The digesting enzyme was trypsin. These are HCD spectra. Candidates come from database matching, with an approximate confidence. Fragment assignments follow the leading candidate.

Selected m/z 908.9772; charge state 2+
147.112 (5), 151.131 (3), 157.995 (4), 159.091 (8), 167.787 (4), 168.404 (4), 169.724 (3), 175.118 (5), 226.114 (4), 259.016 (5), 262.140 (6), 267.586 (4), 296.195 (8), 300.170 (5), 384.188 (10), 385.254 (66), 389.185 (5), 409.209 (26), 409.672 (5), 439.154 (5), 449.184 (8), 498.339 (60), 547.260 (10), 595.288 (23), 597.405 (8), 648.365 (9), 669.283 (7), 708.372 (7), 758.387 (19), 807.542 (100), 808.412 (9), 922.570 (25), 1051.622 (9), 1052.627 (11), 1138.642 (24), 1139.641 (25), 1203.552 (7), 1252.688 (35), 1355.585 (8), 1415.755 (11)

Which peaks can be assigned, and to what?
y1+ (175.118); y3+ (385.254); y4+ (498.339); y5+ (597.405); y7+ (807.542); y8+ (922.570); y10+ (1138.642); y11+ (1252.688); y12+ (1415.755); y12++ (708.372); b5-H2O+ (384.188); y10+ M+1 (1139.641)

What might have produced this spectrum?
VGSGTYNSEDPLVLPIR
Match confidence: 99%

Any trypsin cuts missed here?
There are none.

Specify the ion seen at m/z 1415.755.
Ion y12+ is the peak at m/z 1415.755: the last 12 residues (YNSEDPLVLPIR), charge 1+.